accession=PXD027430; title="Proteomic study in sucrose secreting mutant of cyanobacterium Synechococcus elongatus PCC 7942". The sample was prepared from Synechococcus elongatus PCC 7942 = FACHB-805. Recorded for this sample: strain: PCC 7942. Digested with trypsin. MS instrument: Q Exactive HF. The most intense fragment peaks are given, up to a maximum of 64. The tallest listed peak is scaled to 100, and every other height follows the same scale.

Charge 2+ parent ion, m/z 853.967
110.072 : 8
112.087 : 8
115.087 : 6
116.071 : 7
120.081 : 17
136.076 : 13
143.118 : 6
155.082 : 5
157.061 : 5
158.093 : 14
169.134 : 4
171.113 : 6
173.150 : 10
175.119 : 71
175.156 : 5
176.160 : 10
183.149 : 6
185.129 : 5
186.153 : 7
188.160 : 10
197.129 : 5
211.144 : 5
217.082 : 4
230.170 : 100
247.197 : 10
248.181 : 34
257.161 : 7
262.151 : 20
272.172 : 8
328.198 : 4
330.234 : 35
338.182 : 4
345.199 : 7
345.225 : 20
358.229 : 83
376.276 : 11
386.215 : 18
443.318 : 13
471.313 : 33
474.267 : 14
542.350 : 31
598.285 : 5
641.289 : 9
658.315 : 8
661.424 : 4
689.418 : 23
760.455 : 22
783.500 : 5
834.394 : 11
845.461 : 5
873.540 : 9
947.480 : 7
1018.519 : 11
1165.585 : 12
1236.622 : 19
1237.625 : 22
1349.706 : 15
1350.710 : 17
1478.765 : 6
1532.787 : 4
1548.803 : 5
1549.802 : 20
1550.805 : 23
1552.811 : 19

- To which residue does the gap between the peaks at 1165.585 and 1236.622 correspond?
  For a gap of 71.037, the match is alanine (A), with residue mass 71.037.

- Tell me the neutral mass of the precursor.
  Neutral mass = 2 × (m/z − 1.00728) = 1705.919 Da.

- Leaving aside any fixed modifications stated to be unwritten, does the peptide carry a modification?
  Yes, the peptide is modified: a TMT 6/10/11-plex tag on the N-terminus.

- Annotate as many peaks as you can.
  imm. R-NH3 (112.087); imm. F (120.081); LG-CO internal (143.118); y1-NH3 (158.093); LG internal (171.113); y1 (175.119); IA internal (185.129); SE internal (217.082); intact tag (230.170); y2-NH3 (257.161); y3-NH3 (328.198); a1 (330.234); y3 (345.225); b1 (358.229); a2 (443.318); b2 (471.313); y4 (474.267); b3 (542.350); a4 (661.424); b4 (689.418); b5 (760.455); y8 (834.394); parent-NH3 2+ (845.461); b6 (873.540); y9 (947.480); y10 (1018.519); y11 (1165.585); y12 (1236.622); y12 isotope (1237.625); y13 (1349.706); y13 isotope (1350.710)

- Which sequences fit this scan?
  (tmt)-QIAFALGSSEEAVR
Confidence in the match: 99%